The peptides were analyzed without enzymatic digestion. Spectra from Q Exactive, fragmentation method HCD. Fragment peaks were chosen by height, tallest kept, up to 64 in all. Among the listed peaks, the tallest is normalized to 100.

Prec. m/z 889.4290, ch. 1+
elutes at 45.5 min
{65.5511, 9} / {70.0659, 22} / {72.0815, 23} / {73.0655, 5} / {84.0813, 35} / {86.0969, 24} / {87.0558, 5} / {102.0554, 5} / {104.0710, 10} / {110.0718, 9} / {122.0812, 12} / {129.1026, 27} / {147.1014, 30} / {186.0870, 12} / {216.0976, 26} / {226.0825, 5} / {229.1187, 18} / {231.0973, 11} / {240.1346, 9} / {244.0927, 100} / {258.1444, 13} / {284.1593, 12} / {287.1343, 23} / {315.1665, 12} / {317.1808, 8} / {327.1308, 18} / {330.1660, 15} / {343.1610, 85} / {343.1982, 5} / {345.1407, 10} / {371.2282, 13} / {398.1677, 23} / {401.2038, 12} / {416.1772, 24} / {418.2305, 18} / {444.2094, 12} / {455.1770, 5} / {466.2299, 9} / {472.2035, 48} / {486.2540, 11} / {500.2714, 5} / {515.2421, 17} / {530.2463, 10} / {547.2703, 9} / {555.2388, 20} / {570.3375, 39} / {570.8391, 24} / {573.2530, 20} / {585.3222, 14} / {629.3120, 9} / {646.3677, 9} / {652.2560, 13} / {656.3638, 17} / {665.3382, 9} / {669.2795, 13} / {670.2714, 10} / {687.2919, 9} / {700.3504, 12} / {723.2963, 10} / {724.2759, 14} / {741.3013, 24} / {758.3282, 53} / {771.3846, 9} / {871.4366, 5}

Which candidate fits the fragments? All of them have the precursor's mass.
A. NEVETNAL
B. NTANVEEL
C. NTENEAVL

The peptide is NEVETNAL (A). Matched b and y ions per candidate: 9 for A, 3 for B and 3 for C.

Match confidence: very high, 99%
Assignments:
317.18 y3
418.23 y4
547.27 y5
244.09 b2
343.16 b3
472.20 b4
573.25 b5
687.29 b6
758.33 b7
401.20 y4-NH3
530.25 y5-NH3
629.31 y6-NH3
455.18 b4-NH3
555.24 b5-H2O
669.28 b6-H2O
670.27 b6-NH3
741.30 b7-NH3
87.06 a1
216.10 a2
315.17 a3
444.21 a4
186.09 internal NA
229.12 internal EV
231.10 internal ET
287.13 internal TNA
327.13 internal ETN-H2O
330.17 internal VET
345.14 internal ETN
416.18 internal ETNA
72.08 imm(V)
86.10 imm(L/I)
102.06 imm(E)